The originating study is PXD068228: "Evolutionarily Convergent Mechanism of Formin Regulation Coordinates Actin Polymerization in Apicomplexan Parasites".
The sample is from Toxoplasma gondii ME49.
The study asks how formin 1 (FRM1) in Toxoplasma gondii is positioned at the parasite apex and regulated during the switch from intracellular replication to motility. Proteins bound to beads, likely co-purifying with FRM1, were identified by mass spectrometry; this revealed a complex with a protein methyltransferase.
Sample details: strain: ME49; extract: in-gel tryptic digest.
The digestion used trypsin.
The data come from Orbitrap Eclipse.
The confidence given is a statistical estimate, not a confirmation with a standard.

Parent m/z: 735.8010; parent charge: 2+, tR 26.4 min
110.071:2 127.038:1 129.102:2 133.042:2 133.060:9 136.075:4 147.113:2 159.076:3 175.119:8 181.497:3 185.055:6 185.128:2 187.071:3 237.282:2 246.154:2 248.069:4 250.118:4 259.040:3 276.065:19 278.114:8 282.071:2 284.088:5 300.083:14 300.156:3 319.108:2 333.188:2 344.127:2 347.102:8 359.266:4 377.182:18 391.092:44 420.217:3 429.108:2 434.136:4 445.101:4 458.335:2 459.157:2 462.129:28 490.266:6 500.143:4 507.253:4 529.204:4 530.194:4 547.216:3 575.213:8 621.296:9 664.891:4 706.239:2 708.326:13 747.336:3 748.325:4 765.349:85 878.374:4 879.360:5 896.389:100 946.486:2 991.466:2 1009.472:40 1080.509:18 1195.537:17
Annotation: {"imm C(cam)": 133.042, "int. SA": 159.076, "y1": 175.119, "int. AL": 185.128, "int. DA": 187.071, "y2": 246.154, "a2": 248.069, "b2": 276.065, "int. DAL": 300.156, "y3": 333.188, "int. C[Carbamidomethyl]DA": 347.102, "b3": 391.092, "y4": 420.217, "a4": 434.136, "b4": 462.129, "y5": 507.253, "a5": 547.216, "b5": 575.213, "y6": 621.296, "y7": 708.326, "y8-H2O": 747.336, "y8-NH3": 748.325, "y8": 765.349, "y9-H2O": 878.374, "y9-NH3": 879.360, "y9": 896.389, "y10-H2O": 991.466, "y10": 1009.472, "y11": 1080.509, "y12": 1195.537}
Match: DC[Carbamidomethyl]DALMGSNSSSAR (firm)
Formula: C54H91N19O25S2 | Calculated monoisotopic mass: 1469.5875 Da | Mass error: -0.0 ppm | Matched intensity: 78% | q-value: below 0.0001 | Protein match: Anonymous antigen-1, putative (TGME49_312630, S8ERI9)